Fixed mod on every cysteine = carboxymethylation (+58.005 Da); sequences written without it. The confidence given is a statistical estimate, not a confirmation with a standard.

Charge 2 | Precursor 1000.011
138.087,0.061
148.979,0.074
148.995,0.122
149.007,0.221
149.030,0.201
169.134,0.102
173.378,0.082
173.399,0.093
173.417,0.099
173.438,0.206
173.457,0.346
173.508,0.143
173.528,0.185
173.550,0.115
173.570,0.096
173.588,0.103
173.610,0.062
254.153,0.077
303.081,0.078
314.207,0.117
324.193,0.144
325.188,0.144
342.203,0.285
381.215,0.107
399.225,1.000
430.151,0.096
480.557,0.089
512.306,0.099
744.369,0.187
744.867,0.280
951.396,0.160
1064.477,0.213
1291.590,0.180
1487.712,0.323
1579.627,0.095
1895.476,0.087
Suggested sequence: [+27.9949]-ISLGLPVGAVINCADNTGAK, outside chance, 35%
Ions assigned: 254.153 [internal-PVG], 314.207 [a3], 324.193 [b3-H2O], 325.188 [internal-PVGA], 342.203 [b3], 381.215 [b4-H2O], 399.225 [b4], 512.306 [b5], 744.369 [y15²⁺], 744.867 [y15²⁺ 13C], 951.396 [y9], 1064.477 [y10], 1291.590 [y13], 1487.712 [y15]

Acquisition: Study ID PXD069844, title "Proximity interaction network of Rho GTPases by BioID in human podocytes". The sample is from Homo sapiens. Sample details: material: immortalized podocytes, streptavidin pulldown. For digestion, trypsin was used. Instrument = Orbitrap Fusion.